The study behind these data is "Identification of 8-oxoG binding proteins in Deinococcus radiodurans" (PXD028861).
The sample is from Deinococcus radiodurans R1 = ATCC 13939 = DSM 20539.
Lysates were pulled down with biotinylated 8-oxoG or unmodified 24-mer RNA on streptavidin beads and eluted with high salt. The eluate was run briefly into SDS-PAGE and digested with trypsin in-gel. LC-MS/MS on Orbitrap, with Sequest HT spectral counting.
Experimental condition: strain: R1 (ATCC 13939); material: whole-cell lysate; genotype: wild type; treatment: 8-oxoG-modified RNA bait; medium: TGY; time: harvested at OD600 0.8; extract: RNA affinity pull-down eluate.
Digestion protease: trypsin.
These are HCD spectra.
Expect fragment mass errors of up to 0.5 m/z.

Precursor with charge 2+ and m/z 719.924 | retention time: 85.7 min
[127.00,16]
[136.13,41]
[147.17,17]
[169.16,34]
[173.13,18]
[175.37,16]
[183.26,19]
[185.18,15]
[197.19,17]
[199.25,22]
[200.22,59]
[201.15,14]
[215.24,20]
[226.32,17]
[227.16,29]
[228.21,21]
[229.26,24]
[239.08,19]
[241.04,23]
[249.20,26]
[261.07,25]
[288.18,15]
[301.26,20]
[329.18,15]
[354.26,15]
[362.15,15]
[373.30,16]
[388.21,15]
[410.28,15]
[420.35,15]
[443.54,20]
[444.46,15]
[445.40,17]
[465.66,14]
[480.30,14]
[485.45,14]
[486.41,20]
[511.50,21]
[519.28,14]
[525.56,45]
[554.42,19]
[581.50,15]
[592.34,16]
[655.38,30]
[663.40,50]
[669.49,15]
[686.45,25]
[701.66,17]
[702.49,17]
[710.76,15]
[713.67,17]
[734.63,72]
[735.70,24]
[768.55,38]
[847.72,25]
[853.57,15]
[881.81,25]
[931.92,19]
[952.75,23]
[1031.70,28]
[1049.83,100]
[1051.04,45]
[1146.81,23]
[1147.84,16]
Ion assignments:
175.37: y1 +R
554.42: y4 +HIE
655.38: y5 +T
768.55: y6 +L
881.81: y7 +L
952.75: y8 +A
1049.83: y9 +P
525.56: y9 2+
663.40: y11 2+ +LY
227.16: b2 +LL
1031.70: y9-H2O
199.25: a2
136.13: immonium Y
Leading candidate: LLYPALLTHIER (confident, 99%)
Modifications: none
Theoretical neutral mass: 1437.8344 Da
Observed mass: 1437.833 Da
Order not fixed by the main ion series: H9-E11